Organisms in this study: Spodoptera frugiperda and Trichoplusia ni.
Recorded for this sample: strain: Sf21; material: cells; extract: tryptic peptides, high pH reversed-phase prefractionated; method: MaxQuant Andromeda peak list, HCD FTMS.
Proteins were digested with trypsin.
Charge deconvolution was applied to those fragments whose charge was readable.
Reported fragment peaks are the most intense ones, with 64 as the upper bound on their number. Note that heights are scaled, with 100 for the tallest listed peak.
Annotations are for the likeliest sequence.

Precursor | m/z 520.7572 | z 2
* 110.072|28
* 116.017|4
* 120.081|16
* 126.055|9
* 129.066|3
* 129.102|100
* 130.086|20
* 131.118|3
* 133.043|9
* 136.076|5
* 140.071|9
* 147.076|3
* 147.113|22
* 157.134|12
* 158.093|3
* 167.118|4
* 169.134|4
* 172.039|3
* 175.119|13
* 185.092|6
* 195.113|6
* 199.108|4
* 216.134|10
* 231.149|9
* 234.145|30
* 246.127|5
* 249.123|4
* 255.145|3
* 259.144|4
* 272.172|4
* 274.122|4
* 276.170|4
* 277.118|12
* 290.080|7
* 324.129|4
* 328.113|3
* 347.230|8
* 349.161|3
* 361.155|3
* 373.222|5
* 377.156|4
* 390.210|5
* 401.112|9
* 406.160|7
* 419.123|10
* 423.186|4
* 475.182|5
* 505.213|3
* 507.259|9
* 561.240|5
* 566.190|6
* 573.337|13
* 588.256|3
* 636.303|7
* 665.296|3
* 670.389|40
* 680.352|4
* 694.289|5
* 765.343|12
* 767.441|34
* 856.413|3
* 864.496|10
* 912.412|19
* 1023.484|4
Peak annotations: 120.081 imm. F, 129.102 y1-H2O, 130.086 y1-NH3, 133.043 imm. C(cam), 147.113 y1, 216.134 y2-H2O, 234.145 y2, 259.144 b2-NH3, 276.170 b2, 347.230 y3, 361.155 int C[Carbamidomethyl]IS, 401.112 int EEC[Carbamidomethyl]-H2O, 406.160 int FEE, 419.123 int EEC[Carbamidomethyl], 507.259 y4, 566.190 int FEEC[Carbamidomethyl], 636.303 y5, 694.289 b5, 765.343 y6, 912.412 y7
Best match: KFEEC[Carbamidomethyl]ISK
ID confidence: 99%
Formula: C45H73N11O15S; Mass error: -0.9 ppm; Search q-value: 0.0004; Observed mass: 1039.500 Da; Order not shown by the fragments: none